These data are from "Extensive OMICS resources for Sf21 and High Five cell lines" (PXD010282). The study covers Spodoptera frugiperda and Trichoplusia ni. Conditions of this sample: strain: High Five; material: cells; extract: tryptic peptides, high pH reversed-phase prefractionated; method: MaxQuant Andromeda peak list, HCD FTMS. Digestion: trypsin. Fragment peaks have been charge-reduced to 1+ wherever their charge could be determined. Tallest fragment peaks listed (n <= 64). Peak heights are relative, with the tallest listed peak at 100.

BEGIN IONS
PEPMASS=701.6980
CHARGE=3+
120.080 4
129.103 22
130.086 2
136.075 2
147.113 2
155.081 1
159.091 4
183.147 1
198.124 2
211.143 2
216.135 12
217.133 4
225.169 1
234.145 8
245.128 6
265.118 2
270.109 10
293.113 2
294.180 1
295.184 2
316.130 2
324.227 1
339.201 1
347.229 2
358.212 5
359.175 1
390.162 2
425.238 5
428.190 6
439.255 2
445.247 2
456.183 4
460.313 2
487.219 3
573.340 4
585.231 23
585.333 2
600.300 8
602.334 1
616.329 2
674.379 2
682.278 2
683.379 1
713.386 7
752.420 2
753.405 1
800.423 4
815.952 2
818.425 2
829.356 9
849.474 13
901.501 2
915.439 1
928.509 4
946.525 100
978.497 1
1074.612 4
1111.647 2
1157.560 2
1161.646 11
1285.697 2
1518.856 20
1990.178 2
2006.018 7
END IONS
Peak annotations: 946.525 [y8] | 585.231 [b5] | 129.103 [y1-H2O] | 1518.856 [y13] | 849.474 [y7] | 216.135 [y2-H2O] | 1161.646 [y10] | 270.109 [b3] | 829.356 [b7] | 234.145 [y2] | 600.300 [PPYEL internal] | 2006.018 [y17] | 713.386 [PPYELL internal] | 245.128 [PF internal] | 428.190 [a4] | 425.238 [y7++] | 358.212 [PFL internal] | 456.183 [b4] | 159.091 [imm(W)] | 120.080 [imm(F)] | 1074.612 [y9] | 217.133 [PF-CO internal] | 573.340 [PFLSK internal] | 928.509 [y8-H2O] | 487.219 [PPYE internal] | 316.130 [WE internal] | 347.229 [y3] | 445.247 [PFLS internal] | 136.075 [imm(Y)] | 682.278 [b6] | 130.086 [y1-NH3] | 460.313 [y4] | 265.118 [YE-CO internal] | 147.113 [y1] | 293.113 [YE internal] | 815.952 [y14-NH3++] | 1157.560 [b10] | 295.184 [y5++] | 752.420 [y6] | 155.081 [b2]
Match: PGDWEPFLSKPPYELLSK
Conf.: 99%
Theoretical neutral mass: 2102.0724 Da
Precursor mass error: -0.1 ppm
Bond coverage: 17 of 17
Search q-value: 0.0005